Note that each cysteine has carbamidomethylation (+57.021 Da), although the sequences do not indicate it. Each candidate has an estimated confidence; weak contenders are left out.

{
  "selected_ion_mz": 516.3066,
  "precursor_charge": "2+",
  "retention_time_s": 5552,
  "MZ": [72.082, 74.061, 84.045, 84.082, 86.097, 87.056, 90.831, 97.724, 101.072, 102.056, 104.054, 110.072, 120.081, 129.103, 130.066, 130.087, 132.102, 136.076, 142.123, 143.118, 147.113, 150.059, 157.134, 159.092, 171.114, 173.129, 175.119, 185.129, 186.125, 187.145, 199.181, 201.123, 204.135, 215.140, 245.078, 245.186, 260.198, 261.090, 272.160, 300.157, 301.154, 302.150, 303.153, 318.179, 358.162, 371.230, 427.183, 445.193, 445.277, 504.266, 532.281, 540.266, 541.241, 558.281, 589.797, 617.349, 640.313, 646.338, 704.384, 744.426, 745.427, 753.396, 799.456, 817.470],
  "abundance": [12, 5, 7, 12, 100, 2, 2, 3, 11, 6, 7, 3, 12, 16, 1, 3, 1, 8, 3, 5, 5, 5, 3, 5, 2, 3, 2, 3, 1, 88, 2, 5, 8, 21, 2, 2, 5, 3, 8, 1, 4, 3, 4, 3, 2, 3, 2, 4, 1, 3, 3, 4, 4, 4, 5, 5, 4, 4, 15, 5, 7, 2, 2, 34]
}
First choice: TLLSLDEIK
Confidence in the match: low
Not ruled out: TILSLDEIK - low
The I/L forms fit the peaks equally well.
Observed mass: 1030.599 Da
Peak annotations under the best match:
- 147.11: y1 +K
- 260.20: y2 +I
- 504.27: y4 +DE
- 617.35: y5 +L
- 704.38: y6 +S
- 817.47: y7 +L
- 215.14: b2 +TL
- 129.10: y1-H2O
- 130.09: y1-NH3
- 371.23: y3-H2O
- 799.46: y7-H2O
- 74.06: a1
- 187.15: a2
- 173.13: int(LS-CO)
- 201.12: int(LS)
- 245.08: int(DE)
- 358.16: int(LDE)
- 445.19: int(SLDE)
- 84.05: immonium E-H2O
- 84.08: immonium K-NH3
- 86.10: immonium L/I
- 102.06: immonium E

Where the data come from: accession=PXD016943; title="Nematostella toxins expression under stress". Organism(s): Nematostella vectensis. Sample conditions: material: whole polyps (3 females pooled); strain: North Carolina population; treatment: control (20 °C, normal conditions). Cleaved with trypsin. Spectra were acquired by HCD fragmentation; the instrument was Q Exactive.